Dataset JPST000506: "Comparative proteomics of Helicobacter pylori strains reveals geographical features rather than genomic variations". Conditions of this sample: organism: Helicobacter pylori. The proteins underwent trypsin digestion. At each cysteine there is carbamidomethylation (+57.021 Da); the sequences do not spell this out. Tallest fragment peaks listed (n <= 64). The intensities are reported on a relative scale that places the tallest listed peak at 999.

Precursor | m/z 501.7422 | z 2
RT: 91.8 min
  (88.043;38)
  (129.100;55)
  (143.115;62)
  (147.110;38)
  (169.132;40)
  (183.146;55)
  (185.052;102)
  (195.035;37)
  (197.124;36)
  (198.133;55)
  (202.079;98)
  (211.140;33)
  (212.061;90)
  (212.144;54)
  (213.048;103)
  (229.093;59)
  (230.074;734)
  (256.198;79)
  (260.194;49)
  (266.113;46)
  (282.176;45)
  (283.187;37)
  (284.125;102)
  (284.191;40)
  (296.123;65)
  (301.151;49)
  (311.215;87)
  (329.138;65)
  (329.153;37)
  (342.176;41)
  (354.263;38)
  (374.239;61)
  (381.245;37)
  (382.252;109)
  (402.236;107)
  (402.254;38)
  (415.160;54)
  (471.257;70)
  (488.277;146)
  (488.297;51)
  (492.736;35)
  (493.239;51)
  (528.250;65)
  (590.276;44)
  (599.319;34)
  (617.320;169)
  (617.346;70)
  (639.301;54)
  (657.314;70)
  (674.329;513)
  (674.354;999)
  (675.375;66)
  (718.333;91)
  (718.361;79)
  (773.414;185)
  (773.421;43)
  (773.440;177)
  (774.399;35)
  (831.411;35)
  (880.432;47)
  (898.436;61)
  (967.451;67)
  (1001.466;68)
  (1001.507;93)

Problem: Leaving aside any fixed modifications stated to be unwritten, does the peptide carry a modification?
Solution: No modification to report.

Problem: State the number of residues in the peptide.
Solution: 9 residues.

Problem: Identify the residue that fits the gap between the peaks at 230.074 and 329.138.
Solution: gap=99.064; residue=valine (V); residue mass=99.068

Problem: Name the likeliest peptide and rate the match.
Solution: DNVGENNLK [firm, 99%]

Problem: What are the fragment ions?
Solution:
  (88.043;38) unknown
  (129.100;55) y1-H2O
  (143.115;62) unknown
  (147.110;38) y1
  (169.132;40) unknown
  (183.146;55) unknown
  (185.052;102) unknown
  (195.035;37) unknown
  (197.124;36) unknown
  (198.133;55) unknown
  (202.079;98) a2
  (211.140;33) unknown
  (212.061;90) b2-H2O
  (212.144;54) unknown
  (213.048;103) b2-NH3
  (229.093;59) internal-NN
  (230.074;734) b2
  (256.198;79) unknown
  (260.194;49) y2
  (266.113;46) unknown
  (282.176;45) unknown
  (283.187;37) unknown
  (284.125;102) unknown
  (284.191;40) unknown
  (296.123;65) unknown
  (301.151;49) a3
  (311.215;87) unknown
  (329.138;65) b3
  (329.153;37) unknown
  (342.176;41) internal-NNL
  (354.263;38) unknown
  (374.239;61) y3
  (381.245;37) unknown
  (382.252;109) unknown
  (402.236;107) unknown
  (402.254;38) unknown
  (415.160;54) unknown
  (471.257;70) y4-NH3
  (488.277;146) y4
  (488.297;51) unknown
  (492.736;35) precursor-H2O++
  (493.239;51) precursor-NH3++
  (528.250;65) unknown
  (590.276;44) unknown
  (599.319;34) y5-H2O
  (617.320;169) y5
  (617.346;70) unknown
  (639.301;54) unknown
  (657.314;70) y6-NH3
  (674.329;513) unknown
  (674.354;999) y6
  (675.375;66) unknown
  (718.333;91) unknown
  (718.361;79) unknown
  (773.414;185) y7
  (773.421;43) unknown
  (773.440;177) unknown
  (774.399;35) unknown
  (831.411;35) unknown
  (880.432;47) unknown
  (898.436;61) unknown
  (967.451;67) unknown
  (1001.466;68) unknown
  (1001.507;93) unknown

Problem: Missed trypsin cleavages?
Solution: No missed sites.

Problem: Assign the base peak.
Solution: The signal at m/z 674.354 is annotated y6: the last 6 residues (GENNLK), charge 1+.

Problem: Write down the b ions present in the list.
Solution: b2 and b3.

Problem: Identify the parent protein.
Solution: NADH-quinone oxidoreductase subunit G (EGM89_05315, A0AB74KLD8, Helicobacter pylori), residues 155 to 163; it is shared, with other genes numbering 35.